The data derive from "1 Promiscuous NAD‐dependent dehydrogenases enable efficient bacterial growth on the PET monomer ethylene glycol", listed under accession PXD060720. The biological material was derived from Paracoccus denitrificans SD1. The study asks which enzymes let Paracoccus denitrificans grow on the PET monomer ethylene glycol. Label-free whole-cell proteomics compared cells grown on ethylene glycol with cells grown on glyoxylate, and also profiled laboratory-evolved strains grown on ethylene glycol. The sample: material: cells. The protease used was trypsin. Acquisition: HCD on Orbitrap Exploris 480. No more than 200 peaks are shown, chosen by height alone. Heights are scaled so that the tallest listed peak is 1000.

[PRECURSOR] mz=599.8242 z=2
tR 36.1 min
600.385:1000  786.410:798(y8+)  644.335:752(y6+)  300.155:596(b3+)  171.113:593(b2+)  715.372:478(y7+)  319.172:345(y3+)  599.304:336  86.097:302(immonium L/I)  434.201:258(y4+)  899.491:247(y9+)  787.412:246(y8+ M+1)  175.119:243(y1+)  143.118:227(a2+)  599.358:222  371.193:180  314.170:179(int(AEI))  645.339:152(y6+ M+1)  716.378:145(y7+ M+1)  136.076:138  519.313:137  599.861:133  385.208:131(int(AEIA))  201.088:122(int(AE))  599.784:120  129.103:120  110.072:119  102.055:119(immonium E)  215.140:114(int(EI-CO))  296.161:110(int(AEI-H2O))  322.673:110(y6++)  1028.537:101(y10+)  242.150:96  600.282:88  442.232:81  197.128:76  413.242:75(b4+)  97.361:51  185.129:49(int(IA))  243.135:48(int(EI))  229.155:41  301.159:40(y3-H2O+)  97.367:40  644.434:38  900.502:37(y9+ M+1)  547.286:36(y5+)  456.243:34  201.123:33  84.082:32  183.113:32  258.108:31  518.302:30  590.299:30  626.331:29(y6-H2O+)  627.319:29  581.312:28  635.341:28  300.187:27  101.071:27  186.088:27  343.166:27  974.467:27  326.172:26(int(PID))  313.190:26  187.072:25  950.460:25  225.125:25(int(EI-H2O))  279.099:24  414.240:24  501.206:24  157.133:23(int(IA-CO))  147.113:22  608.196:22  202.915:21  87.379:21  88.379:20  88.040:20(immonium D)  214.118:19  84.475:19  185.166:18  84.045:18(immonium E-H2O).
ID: VAEIAAPIDGSR
Estimated confidence: very strong
Elemental formula: C51H87N15O18; Mass error: -1.3 ppm; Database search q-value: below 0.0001; Protein: 5'-Nucleotidase domain protein (Pden_2882, A1B622); Residues: 335-346; Residues the ladder does not order: V1-A2, G10-S11